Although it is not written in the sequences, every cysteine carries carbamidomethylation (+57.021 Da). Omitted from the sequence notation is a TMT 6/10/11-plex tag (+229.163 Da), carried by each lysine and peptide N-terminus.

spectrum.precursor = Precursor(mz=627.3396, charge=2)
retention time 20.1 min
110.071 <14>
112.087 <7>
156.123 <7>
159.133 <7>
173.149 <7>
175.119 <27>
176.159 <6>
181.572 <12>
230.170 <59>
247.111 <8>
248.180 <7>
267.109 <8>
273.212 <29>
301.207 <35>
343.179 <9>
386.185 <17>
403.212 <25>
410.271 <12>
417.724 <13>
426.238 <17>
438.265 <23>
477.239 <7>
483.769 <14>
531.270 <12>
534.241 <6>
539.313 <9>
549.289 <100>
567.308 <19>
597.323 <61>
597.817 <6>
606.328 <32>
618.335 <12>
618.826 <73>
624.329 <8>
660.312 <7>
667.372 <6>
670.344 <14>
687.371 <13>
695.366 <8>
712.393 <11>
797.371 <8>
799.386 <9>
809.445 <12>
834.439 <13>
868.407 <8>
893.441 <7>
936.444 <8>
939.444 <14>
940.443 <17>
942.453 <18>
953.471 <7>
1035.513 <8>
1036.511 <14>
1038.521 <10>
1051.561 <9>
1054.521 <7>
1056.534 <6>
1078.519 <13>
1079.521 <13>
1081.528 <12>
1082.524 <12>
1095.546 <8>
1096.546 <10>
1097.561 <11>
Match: AHEGARPMR
Est. probability: 0.99
Molecular formula: C49[13C]4H89N18[15N]O14S | Calculated mass: 1252.6662 Da | Error: -1.2 ppm | Backbone bonds with an ion: 7 of 8 | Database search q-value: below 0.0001 | Residues whose order the peaks leave open: P7-M8
Peaks accounted for: prec-NH3^2+ 618.826, cleaved tag 230.170, b1 301.207, a1 273.212, y1 175.119, y3 403.212, b2 438.265, b3 567.308, b6^2+ 426.238, y3-NH3 386.185, y6-NH3 670.344, imm H 110.071, b6-NH3 834.439, b6-NH3^2+ 417.724, y6 687.371, a2 410.271, prec-H2O^2+ 618.335, y7-NH3 799.386, a3 539.313, y8-NH3 936.444, b4 624.329, int(HE) 267.109, b5 695.366, imm R-NH3 112.087, y8 953.471, y8^2+ 477.239, a5 667.372

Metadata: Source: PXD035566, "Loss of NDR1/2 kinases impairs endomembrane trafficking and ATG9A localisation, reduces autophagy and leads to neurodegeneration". In terms of species, the sample is from Mus musculus. Sample conditions: strain: C57BL/6J background; material: hippocampus; time: postnatal day 20; extract: total proteome (phospho-enrichment flow-through), high-pH reversed-phase fraction; tmt mix: 5 control and 5 Ndr1/2 double knockout hippocampi; fraction: high-pH fraction 4. Peptides were generated by digestion with trypsin. Run on Orbitrap Eclipse, fragmented with HCD.